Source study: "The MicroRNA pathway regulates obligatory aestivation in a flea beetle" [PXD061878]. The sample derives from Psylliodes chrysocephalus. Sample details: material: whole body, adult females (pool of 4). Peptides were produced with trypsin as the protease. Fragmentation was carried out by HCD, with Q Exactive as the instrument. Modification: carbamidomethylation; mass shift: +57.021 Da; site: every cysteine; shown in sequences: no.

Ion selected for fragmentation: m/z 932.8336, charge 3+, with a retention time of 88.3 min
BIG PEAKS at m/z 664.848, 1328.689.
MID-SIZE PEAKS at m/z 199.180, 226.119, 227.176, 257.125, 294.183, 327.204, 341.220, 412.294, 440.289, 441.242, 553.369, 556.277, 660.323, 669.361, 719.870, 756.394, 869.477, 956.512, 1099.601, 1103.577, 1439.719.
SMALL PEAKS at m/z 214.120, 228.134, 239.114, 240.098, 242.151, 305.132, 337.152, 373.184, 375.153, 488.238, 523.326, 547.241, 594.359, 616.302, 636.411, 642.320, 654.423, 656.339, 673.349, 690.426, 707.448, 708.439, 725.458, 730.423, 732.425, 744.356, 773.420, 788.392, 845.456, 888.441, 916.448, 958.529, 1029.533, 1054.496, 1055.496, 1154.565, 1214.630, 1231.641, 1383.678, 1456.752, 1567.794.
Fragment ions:
* 294.183 = y2
* 556.277 = y4
* 669.361 = y5
* 756.394 = y6
* 869.477 = y7
* 956.512 = y8
* 1103.577 = y9
* 1231.641 = y10
* 1328.689 = y11
* 664.848 = y11++
* 1456.752 = y12
* 227.176 = b2
* 341.220 = b3
* 440.289 = b4
* 553.369 = b5
* 654.423 = b6
* 725.458 = b7
* 1099.601 = b11
* 656.339 = y11-NH3++
* 1439.719 = y12-NH3
* 719.870 = y12-H2O++
* 1567.794 = y13-NH3
* 636.411 = b6-H2O
* 707.448 = b7-H2O
* 199.180 = a2
* 412.294 = a4
* 214.120 = int. NV
* 226.119 = int. QP
* 228.134 = int. LN
* 242.151 = int. LQ
* 257.125 = int. QQ
* 327.204 = int. LNV
* 375.153 = int. STAD
Ranking:
1) ILNVLTASTADLQQPQFSLSLDFFK, probability 99%
Mass error: +1.6 ppm; Explained intensity: 74%; Bonds covered: 17 of 24; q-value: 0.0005; Species: Psylliodes chrysocephalus; Stretches of unproven order: S8-D11, L12-Q13, D22-F23, F24-K25